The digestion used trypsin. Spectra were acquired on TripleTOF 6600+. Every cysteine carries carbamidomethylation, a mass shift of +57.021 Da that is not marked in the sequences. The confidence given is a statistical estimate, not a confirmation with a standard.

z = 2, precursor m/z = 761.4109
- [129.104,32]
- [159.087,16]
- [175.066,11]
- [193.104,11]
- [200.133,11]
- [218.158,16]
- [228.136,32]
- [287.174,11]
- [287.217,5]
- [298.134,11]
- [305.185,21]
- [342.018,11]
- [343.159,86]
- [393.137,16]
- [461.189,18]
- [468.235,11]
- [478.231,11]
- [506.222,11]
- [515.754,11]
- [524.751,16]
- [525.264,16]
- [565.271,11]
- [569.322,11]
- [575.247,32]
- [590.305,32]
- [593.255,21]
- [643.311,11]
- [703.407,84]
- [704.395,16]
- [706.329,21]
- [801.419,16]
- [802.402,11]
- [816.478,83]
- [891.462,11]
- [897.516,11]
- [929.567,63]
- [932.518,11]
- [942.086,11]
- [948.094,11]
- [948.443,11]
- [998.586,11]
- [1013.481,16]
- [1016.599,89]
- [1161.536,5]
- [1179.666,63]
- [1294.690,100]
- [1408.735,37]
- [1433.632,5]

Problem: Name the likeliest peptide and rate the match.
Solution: INDYSLLIDGISAK [99%]

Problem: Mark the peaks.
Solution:
228.14: b2
287.17: y3-H2O
305.19: y3
343.16: b3
478.23: a4
506.22: b4
575.25: b5-H2O
590.31: y6
593.26: b5
703.41: y7
706.33: b6
801.42: b7-H2O
802.40: b7-NH3
816.48: y8
929.57: y9
932.52: b8
998.59: y10-H2O
1016.60: y10
1179.67: y11
1294.69: y12
1408.74: y13

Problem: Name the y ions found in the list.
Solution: y3, y6, y7, y8, y9, y10, y11, y12 and y13.

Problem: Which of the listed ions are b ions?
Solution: b2, b3, b4, b5, b6 and b8.